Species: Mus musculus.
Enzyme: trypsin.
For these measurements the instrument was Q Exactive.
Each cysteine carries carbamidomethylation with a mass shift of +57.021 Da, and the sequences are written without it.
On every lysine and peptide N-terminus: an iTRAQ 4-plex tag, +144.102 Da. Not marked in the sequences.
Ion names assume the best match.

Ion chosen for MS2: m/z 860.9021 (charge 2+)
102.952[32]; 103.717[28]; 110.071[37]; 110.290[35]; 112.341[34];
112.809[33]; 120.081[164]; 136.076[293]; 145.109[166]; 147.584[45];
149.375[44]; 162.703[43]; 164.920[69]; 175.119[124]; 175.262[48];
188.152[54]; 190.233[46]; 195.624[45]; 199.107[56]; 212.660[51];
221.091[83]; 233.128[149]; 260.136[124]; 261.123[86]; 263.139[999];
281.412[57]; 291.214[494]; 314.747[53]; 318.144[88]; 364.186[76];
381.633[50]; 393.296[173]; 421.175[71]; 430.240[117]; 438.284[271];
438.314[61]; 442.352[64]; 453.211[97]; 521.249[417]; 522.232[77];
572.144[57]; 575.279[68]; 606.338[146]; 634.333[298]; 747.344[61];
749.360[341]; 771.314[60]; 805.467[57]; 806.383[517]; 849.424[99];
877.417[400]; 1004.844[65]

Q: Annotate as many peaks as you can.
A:
ion	m/z
imm F	120.08
imm Y	136.08
cleaved tag	145.11
internal-TP	199.11
internal-YG	221.09
internal-PY-CO	233.13
b1	260.14
internal-PY	261.12
y2	263.14
internal-PYG	318.14
y3	364.19
b3	521.25
a4	606.34
b4	634.33
y6	747.34
b5	749.36
b6	806.38
a7	849.42
b7	877.42

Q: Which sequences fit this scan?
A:
* DFNLDGAPYGYTPF 0.99

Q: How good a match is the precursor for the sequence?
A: The error is -0.3 ppm, given a calculated m/z of 860.9024.